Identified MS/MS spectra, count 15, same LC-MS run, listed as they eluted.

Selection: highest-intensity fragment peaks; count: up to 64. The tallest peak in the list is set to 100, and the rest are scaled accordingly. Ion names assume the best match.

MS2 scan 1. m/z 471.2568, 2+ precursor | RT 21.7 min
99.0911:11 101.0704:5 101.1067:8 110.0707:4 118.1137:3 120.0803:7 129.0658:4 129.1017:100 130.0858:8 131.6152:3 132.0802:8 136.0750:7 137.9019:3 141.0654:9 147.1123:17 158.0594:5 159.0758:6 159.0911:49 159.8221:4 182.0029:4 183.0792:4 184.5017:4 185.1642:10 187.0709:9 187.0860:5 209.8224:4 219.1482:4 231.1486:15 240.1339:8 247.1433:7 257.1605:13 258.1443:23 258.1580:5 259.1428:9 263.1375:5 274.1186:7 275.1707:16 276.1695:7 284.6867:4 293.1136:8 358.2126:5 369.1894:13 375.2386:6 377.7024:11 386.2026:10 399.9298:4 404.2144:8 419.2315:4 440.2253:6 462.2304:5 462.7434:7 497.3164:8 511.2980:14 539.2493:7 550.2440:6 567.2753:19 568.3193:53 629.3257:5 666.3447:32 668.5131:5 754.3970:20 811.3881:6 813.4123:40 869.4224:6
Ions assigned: 147.1123 -> y1 +K | 275.1707 -> y2 +Q | 404.2144 -> y3 +E | 567.2753 -> y4 +Y | 666.3447 -> y5 +V | 813.4123 -> y6 +F | 276.1695 -> b2 +KF | 375.2386 -> b3 +V | 129.1017 -> y1-H2O | 130.0858 -> y1-NH3 | 257.1605 -> y2-H2O | 258.1443 -> y2-NH3 | 386.2026 -> y3-H2O | 550.2440 -> y4-NH3 | 258.1580 -> b2-H2O | 259.1428 -> b2-NH3 | 358.2126 -> b3-NH3 | 101.1067 -> a1 | 462.7434 -> prec-NH3++ | 539.2493 -> int. FVYE | 101.0704 -> immonium Q | 120.0803 -> immonium F | 136.0750 -> immonium Y
ID: KFVYEQK
Match confidence: confident
Theoretical neutral mass: 940.5018 Da | Bond coverage: 6 of 6 | Source protein: Translation initiation factor IF-3 (Fjoh_0025, A5FP02) | Order not shown by the fragments: none

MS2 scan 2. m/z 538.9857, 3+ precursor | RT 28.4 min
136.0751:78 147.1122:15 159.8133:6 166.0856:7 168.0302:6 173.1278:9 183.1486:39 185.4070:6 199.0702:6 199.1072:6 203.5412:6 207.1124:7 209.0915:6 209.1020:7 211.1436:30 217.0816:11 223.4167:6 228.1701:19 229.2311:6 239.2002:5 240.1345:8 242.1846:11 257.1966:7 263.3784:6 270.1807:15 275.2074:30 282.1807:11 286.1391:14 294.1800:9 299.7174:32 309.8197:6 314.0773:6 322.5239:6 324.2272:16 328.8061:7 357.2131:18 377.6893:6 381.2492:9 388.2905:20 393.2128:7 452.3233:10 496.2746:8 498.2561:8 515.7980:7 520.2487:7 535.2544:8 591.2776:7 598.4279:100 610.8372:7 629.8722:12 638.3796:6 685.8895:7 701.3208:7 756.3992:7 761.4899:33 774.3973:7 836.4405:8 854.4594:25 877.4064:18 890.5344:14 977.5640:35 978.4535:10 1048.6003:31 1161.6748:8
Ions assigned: 147.1122 -> y1 +K | 275.2074 -> y2 +K | 388.2905 -> y3 +I | 598.4279 -> y5 +PL | 299.7174 -> y5++ | 761.4899 -> y6 +Y | 381.2492 -> y6++ | 890.5344 -> y7 +E | 977.5640 -> y8 +S | 1048.6003 -> y9 +A | 1161.6748 -> y10 +I | 629.8722 -> y11++ +P | 228.1701 -> b2 +VK | 357.2131 -> b3 +E | 638.3796 -> b6 +PIA | 854.4594 -> b8 +SE | 257.1966 -> y2-H2O | 515.7980 -> y9-H2O++ | 211.1436 -> b2-NH3 | 199.0702 -> int. SE-H2O | 217.0816 -> int. SE | 242.1846 -> int. IK | 282.1807 -> int. PIA | 324.2272 -> int. PLI | 452.3233 -> int. PLIK | 498.2561 -> int. PIASE | 136.0751 -> immonium Y
ID: VKEPIASEYPLIKK
Match confidence: confident
Theoretical neutral mass: 1613.9392 Da | Bond coverage: 11 of 13 | Source protein: Alanine dehydrogenase (Fjoh_0022, A5FP13) | Order not shown by the fragments: V1-K2, P10-L11

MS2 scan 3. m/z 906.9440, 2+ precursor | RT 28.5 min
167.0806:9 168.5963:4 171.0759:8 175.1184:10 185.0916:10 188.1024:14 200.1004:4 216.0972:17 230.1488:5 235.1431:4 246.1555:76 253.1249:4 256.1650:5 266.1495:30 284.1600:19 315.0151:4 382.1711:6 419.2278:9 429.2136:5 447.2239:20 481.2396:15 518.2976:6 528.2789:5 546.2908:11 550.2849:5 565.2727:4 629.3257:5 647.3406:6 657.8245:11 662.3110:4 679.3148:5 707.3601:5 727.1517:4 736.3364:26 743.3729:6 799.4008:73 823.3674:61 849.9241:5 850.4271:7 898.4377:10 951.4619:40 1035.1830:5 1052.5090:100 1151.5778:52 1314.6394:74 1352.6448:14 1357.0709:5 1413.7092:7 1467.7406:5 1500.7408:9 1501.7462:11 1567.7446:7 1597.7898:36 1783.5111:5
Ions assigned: 175.1184 -> y1 +R | 246.1555 -> y2 +A | 565.2727 -> y5 +FGD | 679.3148 -> y7 +GG | 736.3364 -> y8 +G | 823.3674 -> y9 +S | 951.4619 -> y10 +K | 1052.5090 -> y11 +T | 1151.5778 -> y12 +V | 1314.6394 -> y13 +Y | 657.8245 -> y13++ | 1413.7092 -> y14 +V | 707.3601 -> y14++ | 1500.7408 -> y15 +S | 1597.7898 -> y16 +P | 799.4008 -> y16++ | 849.9241 -> y17++ +T | 216.0972 -> b2 +NT | 662.3110 -> b6 | 1567.7446 -> b16 | 382.1711 -> b4-H2O | 481.2396 -> b5-H2O | 743.3729 -> b7-H2O | 188.1024 -> a2 | 898.4377 -> prec-NH3++ | 167.0806 -> int. PS-H2O | 185.0916 -> int. PS | 230.1488 -> int. TK | 266.1495 -> int. PSV-H2O | 284.1600 -> int. PSV | 447.2239 -> int. PSVY | 546.2908 -> int. PSVYV | 647.3406 -> int. PSVYVT | 850.4271 -> y17++ M+1 | 1501.7462 -> y15 M+1
ID: NTPSVYVTKSGGGFGDAR
Match confidence: confident
Theoretical neutral mass: 1811.8802 Da | Bond coverage: 14 of 17 | Source protein: SusC-like TonB-dependent receptor (Fjoh_0736, A5FLZ8) | Order not shown by the fragments: F14-D16

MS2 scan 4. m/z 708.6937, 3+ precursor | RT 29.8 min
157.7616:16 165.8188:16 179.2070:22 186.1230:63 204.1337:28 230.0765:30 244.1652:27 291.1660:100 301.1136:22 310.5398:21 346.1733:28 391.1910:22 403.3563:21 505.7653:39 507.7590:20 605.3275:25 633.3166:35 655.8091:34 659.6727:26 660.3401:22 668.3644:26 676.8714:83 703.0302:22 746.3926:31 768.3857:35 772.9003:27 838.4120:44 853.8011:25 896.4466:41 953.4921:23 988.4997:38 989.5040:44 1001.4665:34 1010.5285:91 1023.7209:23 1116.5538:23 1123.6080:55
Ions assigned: 204.1337 -> y2 +GK | 291.1660 -> y3 +S | 605.3275 -> y6 +NTV | 768.3857 -> y7 +Y | 1010.5285 -> y10 +GGK | 505.7653 -> y10++ | 1123.6080 -> y11 +L | 896.4466 -> y16++ | 659.6727 -> y18+++ +GK | 346.1733 -> b6++ | 838.4120 -> b7 +F | 1001.4665 -> b8 +Y | 186.1230 -> y2-H2O
ID: FGKTEQFYLGGKYNTVSGK
Match confidence: confident
Theoretical neutral mass: 2123.0688 Da | Bond coverage: 10 of 18 | Source protein: Porin (Fjoh_1779, A5FJ03) | Order not shown by the fragments: G2-K3, T4-Q6, G10-K12, N14-V16, G18-K19
Probably mixed in: DNAQNQLLESER [z=2] - 230.0765 -> b2 | 301.1136 -> b3 | 391.1910 -> y3 | 633.3166 -> y5 | 988.4997 -> y8

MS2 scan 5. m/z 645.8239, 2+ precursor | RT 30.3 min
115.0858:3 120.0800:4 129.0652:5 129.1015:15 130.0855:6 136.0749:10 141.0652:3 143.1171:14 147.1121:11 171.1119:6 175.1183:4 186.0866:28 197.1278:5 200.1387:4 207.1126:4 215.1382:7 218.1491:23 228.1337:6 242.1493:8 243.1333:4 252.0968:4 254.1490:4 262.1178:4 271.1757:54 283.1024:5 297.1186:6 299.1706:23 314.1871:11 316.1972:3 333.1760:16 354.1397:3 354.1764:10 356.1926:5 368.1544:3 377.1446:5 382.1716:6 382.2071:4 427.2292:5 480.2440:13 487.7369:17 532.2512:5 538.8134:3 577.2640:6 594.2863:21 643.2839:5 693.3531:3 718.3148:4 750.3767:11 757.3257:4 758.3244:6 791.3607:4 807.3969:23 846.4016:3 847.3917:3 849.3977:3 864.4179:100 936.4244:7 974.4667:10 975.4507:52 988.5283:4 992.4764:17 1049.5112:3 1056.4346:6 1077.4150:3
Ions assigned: 147.1121 -> y1 +K | 218.1491 -> y2 +A | 333.1760 -> y3 +D | 480.2440 -> y4 +F | 594.2863 -> y5 +N | 693.3531 -> y6 +V | 750.3767 -> y7 +G | 807.3969 -> y8 +G | 864.4179 -> y9 +G | 992.4764 -> y10 +Q | 129.0652 -> b2 +AG | 186.0866 -> b3 +G | 299.1706 -> b4 +L | 427.2292 -> b5 +Q | 129.1015 -> y1-H2O | 130.0855 -> y1-NH3 | 200.1387 -> y2-H2O | 577.2640 -> y5-NH3 | 846.4016 -> y9-H2O | 847.3917 -> y9-NH3 | 974.4667 -> y10-H2O | 975.4507 -> y10-NH3 | 487.7369 -> y10-H2O++ | 271.1757 -> a4 | 143.1171 -> int. GL-CO | 171.1119 -> int. GL | 228.1337 -> int. GGL | 242.1493 -> int. LQ | 262.1178 -> int. NF | 356.1926 -> int. GGLQ | 377.1446 -> int. NFD | 120.0800 -> immonium F
ID: AGGLQGGGVNFDAK
Match confidence: confident
Theoretical neutral mass: 1289.6364 Da | Bond coverage: 12 of 13 | Source protein: Xylose isomerase (xylA, A5FID3) | Order not shown by the fragments: A1-G2

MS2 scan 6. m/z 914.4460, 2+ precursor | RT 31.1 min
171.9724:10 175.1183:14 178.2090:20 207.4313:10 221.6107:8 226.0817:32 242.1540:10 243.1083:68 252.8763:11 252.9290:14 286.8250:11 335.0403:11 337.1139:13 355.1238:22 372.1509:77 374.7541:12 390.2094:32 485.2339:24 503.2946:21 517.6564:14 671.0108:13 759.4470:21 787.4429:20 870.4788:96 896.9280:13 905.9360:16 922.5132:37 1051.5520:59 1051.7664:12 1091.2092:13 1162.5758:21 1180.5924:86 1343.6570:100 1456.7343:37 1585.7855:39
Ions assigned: 175.1183 -> y1 +R | 390.2094 -> y3 +NT | 503.2946 -> y4 +I | 759.4470 -> y6 +QK | 922.5132 -> y7 +Y | 1051.5520 -> y8 +E | 1180.5924 -> y9 +E | 1343.6570 -> y10 +Y | 1456.7343 -> y11 +L | 1585.7855 -> y12 +E | 243.1083 -> b2 +NQ | 372.1509 -> b3 +E | 485.2339 -> b4 +L | 1162.5758 -> y9-H2O | 226.0817 -> b2-NH3 | 355.1238 -> b3-NH3 | 905.9360 -> prec-NH3++
ID: NQELYEEYQKINTR
Match confidence: confident
Theoretical neutral mass: 1826.8799 Da | Bond coverage: 10 of 13 | Source protein: Hypothetical lipoprotein (Fjoh_0264, A5FNC0) | Order not shown by the fragments: N1-Q2, Q9-K10, N12-T13

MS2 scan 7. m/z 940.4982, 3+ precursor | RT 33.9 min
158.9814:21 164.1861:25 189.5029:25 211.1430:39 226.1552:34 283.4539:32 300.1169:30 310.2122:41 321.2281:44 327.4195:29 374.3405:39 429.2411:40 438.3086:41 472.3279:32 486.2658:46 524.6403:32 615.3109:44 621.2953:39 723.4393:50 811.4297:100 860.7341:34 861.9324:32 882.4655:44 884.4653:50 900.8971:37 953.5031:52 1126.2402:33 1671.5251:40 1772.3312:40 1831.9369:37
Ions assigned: 429.2411 -> y4 | 486.2658 -> y5 +G | 615.3109 -> y6 +E | 811.4297 -> y8 +PV | 882.4655 -> y9 +A | 953.5031 -> y10 +A | 226.1552 -> b2 +KP | 438.3086 -> b4 +LV | 723.4393 -> b7 +IGD | 884.4653 -> b16++ | 321.2281 -> b3-H2O | 211.1430 -> b4-NH3++ | 310.2122 -> int. PLV
ID: KPLVIGDKSYHDVTVDVAAPVEGPANK
Match confidence: probable
Theoretical neutral mass: 2818.4865 Da | Bond coverage: 10 of 26 | Source protein: Polysulphide reductase, NrfD (Fjoh_1636, A5FJF3) | Order not shown by the fragments: K1-P2, L3-V4, I5-D7, K8-D16, P20-V21, P24-K27

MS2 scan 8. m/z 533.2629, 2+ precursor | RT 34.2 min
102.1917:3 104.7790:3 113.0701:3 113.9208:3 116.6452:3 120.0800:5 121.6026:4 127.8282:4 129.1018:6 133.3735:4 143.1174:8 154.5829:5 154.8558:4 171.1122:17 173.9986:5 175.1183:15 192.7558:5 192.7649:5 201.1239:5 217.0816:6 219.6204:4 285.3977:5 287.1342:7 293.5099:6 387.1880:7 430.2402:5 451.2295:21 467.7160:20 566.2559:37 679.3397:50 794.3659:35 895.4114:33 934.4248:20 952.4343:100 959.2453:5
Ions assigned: 175.1183 -> y1 +R | 451.2295 -> y3 +FE | 566.2559 -> y4 +D | 679.3397 -> y5 +I | 794.3659 -> y6 +D | 895.4114 -> y7 +T | 952.4343 -> y8 +G | 171.1122 -> b2 +IG | 387.1880 -> b4 +TD | 287.1342 -> y2-NH3 | 934.4248 -> y8-H2O | 467.7160 -> y8-H2O++ | 143.1174 -> a2 | 217.0816 -> int. TD | 120.0800 -> immonium F
ID: IGTDIDFER
Match confidence: confident
Theoretical neutral mass: 1064.5138 Da | Bond coverage: 7 of 8 | Source protein: Uncharacterized protein (Fjoh_4325, A5FBU4) | Order not shown by the fragments: F7-E8

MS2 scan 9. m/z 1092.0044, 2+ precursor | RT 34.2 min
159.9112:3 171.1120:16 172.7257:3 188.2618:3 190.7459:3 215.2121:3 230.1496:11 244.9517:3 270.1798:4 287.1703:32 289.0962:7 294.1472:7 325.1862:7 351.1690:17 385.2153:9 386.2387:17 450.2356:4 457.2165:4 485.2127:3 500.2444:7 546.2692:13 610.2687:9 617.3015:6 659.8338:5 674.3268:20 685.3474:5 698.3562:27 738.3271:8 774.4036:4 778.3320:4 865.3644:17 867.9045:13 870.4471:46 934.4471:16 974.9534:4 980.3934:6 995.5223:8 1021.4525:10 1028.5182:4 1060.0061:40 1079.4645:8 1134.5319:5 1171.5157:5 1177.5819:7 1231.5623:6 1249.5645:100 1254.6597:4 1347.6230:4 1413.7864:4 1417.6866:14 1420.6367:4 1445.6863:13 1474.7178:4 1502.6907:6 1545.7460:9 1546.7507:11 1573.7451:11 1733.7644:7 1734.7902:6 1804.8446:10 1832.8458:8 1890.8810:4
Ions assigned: 294.1472 -> y2 +M(+15.99)K | 351.1690 -> y3 +G | 450.2356 -> y4 +V | 610.2687 -> y5 +C(+57.02) | 738.3271 -> y7 +GA | 934.4471 -> y9 +PV | 659.8338 -> y12++ +RID | 171.1120 -> b2 +VA | 270.1798 -> b3 +V | 865.3644 -> b8 | 1021.4525 -> b9 +R | 1134.5319 -> b10 +I | 1249.5645 -> b11 +D | 1445.6863 -> b13 +PV | 1502.6907 -> b14 +G | 1573.7451 -> b15 +A | 1733.7644 -> b16 +C(+57.02) | 1832.8458 -> b17 +V | 230.1496 -> y2-CH4SO | 287.1703 -> y3-CH4SO | 386.2387 -> y4-CH4SO | 546.2692 -> y5-CH4SO | 674.3268 -> y7-CH4SO | 870.4471 -> y9-CH4SO | 1254.6597 -> y12-CH4SO | 617.3015 -> b6-H2O | 1231.5623 -> b11-H2O | 1417.6866 -> a13 | 1474.7178 -> a14 | 1545.7460 -> a15 | 1804.8446 -> a17 | 1060.0061 -> prec-CH4SO++ | 289.0962 -> int. GAC(+57.02) | 325.1862 -> int. PVGA | 385.2153 -> int. DRI | 485.2127 -> int. PVGAC(+57.02) | 500.2444 -> int. DDRI | 1546.7507 -> a15 M+1
ID: VAVDSYDDRIDPVGAC(+57.02)VGM(+15.99)K
Match confidence: confident
Theoretical neutral mass: 2182.0035 Da | Bond coverage: 12 of 19 | Source protein: Transcription termination/antitermination protein NusA (nusA, A5FJF8) | Order not shown by the fragments: V1-A2, D4-D8, P12-V13, M19-K20

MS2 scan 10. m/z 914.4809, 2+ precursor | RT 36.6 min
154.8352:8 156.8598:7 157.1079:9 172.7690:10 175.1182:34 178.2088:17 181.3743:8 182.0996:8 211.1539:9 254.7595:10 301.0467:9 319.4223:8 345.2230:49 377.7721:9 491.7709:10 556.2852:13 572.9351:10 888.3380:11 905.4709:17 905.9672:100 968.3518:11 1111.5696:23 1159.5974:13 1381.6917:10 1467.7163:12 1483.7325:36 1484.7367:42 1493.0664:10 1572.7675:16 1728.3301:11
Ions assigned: 175.1182 -> y1 +R | 345.2230 -> y3 +AV | 1159.5974 -> y11 | 1572.7675 -> y15 | 491.7709 -> b9++ | 1111.5696 -> b10 +E | 556.2852 -> b10++ | 1483.7325 -> b14 | 157.1079 -> y1-H2O | 905.4709 -> prec-H2O++ | 905.9672 -> prec-NH3++ | 1484.7367 -> b14 M+1
ID: RVVGQEEAIEAVSDAVR
Match confidence: probable
Theoretical neutral mass: 1826.9486 Da | Bond coverage: 6 of 16 | Source protein: Chaperone protein ClpB (clpB, A5FED1) | Order not shown by the fragments: R1-V2, V3-E6, E7-I9, A11-D14, A15-V16

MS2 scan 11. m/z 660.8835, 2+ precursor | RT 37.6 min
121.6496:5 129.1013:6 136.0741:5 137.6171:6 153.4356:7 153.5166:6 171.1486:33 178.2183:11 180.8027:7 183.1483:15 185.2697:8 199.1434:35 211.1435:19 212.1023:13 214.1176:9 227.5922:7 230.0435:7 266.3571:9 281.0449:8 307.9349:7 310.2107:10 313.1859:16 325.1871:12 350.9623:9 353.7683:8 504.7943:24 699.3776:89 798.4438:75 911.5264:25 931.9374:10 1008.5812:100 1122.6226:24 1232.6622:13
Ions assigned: 699.3776 -> y6 | 798.4438 -> y7 +V | 911.5264 -> y8 +L | 1008.5812 -> y9 +P | 504.7943 -> y9++ | 1122.6226 -> y10 +N | 199.1434 -> b2 +VV | 313.1859 -> b3 +N | 171.1486 -> a2 | 183.1483 -> int. PL-CO | 211.1435 -> int. PL | 212.1023 -> int. NP | 214.1176 -> int. VN | 310.2107 -> int. PLV | 325.1871 -> int. NPL
ID: VVNPLVGEQLPR
Match confidence: probable
Theoretical neutral mass: 1319.7561 Da | Bond coverage: 5 of 11 | Source protein: Hydrogenase expression/formation protein HypE (Fjoh_3902, A5FD00) | Order not shown by the fragments: G7-R12

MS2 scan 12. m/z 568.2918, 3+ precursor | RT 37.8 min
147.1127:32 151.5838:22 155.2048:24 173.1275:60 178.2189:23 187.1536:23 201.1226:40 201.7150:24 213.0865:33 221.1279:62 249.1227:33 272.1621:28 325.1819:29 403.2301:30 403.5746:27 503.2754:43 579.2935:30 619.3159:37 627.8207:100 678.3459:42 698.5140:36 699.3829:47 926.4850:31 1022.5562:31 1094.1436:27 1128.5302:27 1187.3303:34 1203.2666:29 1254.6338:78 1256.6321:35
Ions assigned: 147.1127 -> y1 +K | 699.3829 -> y5 | 579.2935 -> y9++ | 1254.6338 -> y10 +P | 627.8207 -> y10++ | 678.3459 -> y11++ +T | 201.1226 -> b2 +VT | 173.1275 -> a2 | 213.0865 -> int. PD | 221.1279 -> int. TF-CO | 249.1227 -> int. TF
ID: VTFTPDETIFKNYK
Match confidence: probable
Theoretical neutral mass: 1701.8614 Da | Bond coverage: 6 of 13 | Source protein: DNA topoisomerase (ATP-hydrolyzing) (Fjoh_2473, A5FH12) | Order not shown by the fragments: V1-T2, D6-I9, F10-Y13

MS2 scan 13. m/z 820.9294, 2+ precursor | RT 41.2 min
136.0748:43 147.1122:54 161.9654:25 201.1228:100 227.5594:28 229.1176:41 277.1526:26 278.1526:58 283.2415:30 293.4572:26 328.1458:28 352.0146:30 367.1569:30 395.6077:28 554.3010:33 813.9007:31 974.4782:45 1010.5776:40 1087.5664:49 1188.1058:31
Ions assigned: 147.1122 -> y1 +K | 278.1526 -> y2 +M | 554.3010 -> y4 +YL | 1010.5776 -> y8 | 229.1176 -> b2 +DL | 974.4782 -> b9 | 1087.5664 -> b10 +I | 201.1228 -> a2 | 277.1526 -> int. IY | 136.0748 -> immonium Y
ID: DLSSLDKNTIYLMK
Match confidence: probable
Theoretical neutral mass: 1639.8491 Da | Bond coverage: 6 of 13 | Source protein: ABC transport system permease protein (Fjoh_1460, A5FJY0) | Order not shown by the fragments: D1-L2, S3-D6, K7-T9, Y11-L12

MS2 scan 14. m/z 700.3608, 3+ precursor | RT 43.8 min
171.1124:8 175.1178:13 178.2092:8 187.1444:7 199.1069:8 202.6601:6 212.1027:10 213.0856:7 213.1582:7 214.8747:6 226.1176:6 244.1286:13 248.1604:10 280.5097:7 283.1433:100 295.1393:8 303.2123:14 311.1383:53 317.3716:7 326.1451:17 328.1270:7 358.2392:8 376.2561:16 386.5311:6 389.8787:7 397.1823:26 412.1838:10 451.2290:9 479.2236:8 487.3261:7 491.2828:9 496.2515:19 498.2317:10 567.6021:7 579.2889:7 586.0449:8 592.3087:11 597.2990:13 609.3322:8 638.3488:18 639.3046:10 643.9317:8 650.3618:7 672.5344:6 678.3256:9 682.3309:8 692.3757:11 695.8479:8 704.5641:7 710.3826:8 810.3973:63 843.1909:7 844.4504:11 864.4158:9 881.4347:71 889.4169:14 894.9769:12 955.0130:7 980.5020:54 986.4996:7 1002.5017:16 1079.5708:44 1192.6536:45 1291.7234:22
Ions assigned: 248.1604 -> y2 +TK | 376.2561 -> y3 +K | 491.2828 -> y4 +D | 638.3488 -> y5 +F | 810.3973 -> y7 +GD | 881.4347 -> y8 +A | 980.5020 -> y9 +V | 1079.5708 -> y10 +V | 1192.6536 -> y11 +L | 1291.7234 -> y12 +V | 844.4504 -> y16++ | 894.9769 -> y17++ +T | 311.1383 -> b2 +FY | 412.1838 -> b3 +T | 864.4158 -> y8-NH3 | 889.4169 -> b8-H2O | 1002.5017 -> b9-H2O | 283.1433 -> a2 | 171.1124 -> int. AV | 199.1069 -> int. TP | 212.1027 -> int. PN | 213.1582 -> int. VL | 244.1286 -> int. DK | 326.1451 -> int. PNN | 397.1823 -> int. PNNA | 496.2515 -> int. PNNAV | 609.3322 -> int. PNNAVL
ID: FYTPNNAVLVVAGDFDKTK
Match confidence: confident
Theoretical neutral mass: 2098.0735 Da | Bond coverage: 12 of 18 | Source protein: Peptidase subfamily M16B-like protein (Fjoh_1544, A5FJP4) | Order not shown by the fragments: F1-Y2, P4-A7, G13-D14, T18-K19

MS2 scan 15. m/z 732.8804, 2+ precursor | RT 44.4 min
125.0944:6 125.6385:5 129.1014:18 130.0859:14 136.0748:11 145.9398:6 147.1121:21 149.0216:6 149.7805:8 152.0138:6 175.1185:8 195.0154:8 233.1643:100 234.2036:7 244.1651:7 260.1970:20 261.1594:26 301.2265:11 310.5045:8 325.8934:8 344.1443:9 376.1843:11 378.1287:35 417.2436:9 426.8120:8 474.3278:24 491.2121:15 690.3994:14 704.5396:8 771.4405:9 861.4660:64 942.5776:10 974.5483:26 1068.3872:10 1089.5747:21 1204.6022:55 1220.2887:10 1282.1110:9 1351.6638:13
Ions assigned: 147.1121 -> y1 +K | 260.1970 -> y2 +L | 474.3278 -> y4 +TL | 690.3994 -> y6 +SE | 861.4660 -> y8 +GN | 974.5483 -> y9 +L | 1089.5747 -> y10 +D | 1204.6022 -> y11 +D | 1351.6638 -> y12 +F | 261.1594 -> b2 +IF | 376.1843 -> b3 +D | 491.2121 -> b4 +D | 129.1014 -> y1-H2O | 130.0859 -> y1-NH3 | 233.1643 -> a2 | 344.1443 -> int. DDL | 378.1287 -> int. FDD
ID: IFDDLGNSETLLK
Match confidence: confident
Theoretical neutral mass: 1463.7508 Da | Bond coverage: 9 of 12 | Source protein: ATP-dependent endonuclease of the OLD family-like protein (Fjoh_3655, A5FDQ0) | Order not shown by the fragments: G6-N7, S8-E9, T10-L11

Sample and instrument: Sample source (organism): Flavobacterium johnsoniae UW101. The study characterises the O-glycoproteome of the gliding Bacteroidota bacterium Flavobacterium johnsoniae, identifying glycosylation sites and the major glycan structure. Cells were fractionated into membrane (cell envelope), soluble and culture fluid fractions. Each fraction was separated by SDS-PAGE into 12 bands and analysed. Conditions of this sample: strain: UW101; extract: SDS-PAGE gel bands, trypsin digest. Enzyme used for proteolysis: trypsin. Data acquired on Orbitrap Fusion Lumos.